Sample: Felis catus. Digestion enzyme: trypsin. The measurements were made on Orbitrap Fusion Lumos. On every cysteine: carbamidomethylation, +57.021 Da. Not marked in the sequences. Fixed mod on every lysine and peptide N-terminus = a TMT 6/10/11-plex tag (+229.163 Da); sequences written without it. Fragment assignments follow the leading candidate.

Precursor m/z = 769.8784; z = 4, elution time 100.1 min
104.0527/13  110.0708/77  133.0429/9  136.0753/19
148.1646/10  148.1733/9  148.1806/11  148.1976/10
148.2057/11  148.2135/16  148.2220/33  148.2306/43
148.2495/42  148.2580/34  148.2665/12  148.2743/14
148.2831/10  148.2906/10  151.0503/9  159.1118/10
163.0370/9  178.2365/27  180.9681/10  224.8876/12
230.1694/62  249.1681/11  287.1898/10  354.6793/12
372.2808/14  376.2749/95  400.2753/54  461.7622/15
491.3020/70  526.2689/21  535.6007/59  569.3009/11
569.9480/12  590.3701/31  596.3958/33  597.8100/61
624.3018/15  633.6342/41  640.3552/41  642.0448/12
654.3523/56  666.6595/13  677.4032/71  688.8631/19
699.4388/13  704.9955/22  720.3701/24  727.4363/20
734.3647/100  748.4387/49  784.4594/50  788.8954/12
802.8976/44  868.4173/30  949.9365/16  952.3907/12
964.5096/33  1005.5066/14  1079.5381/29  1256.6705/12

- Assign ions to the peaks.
    376.2749 y1 +K
  491.3020 y2 +D
  590.3701 y3 +V
  677.4032 y4 +S
  748.4387 y5 +A
  964.5096 y7 +SE
  1079.5381 y8 +D
  287.1898 b1 +G
  400.2753 b2 +I
  596.3958 b4 +PV
  727.4363 b5 +M
  784.4594 b6 +G
  569.3009 b9²⁺ +HSE
  597.8100 b10²⁺ +G
  654.3523 b11²⁺ +I
  734.3647 b12²⁺ +C
  802.8976 b13²⁺ +H
  535.6007 b13³⁺
  868.4173 b14²⁺ +M
  633.6342 b15³⁺ +Y
  666.6595 b16³⁺ +V
  704.9955 b17³⁺ +D
  372.2808 a2
  699.4388 a5
  104.0527 imm M
  110.0708 imm H
  133.0429 imm C(cam)
  136.0753 imm Y
  230.1694 intact tag

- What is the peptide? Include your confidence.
  1) GIPVMGHSEGICHMYVDSEASVDK: 0.99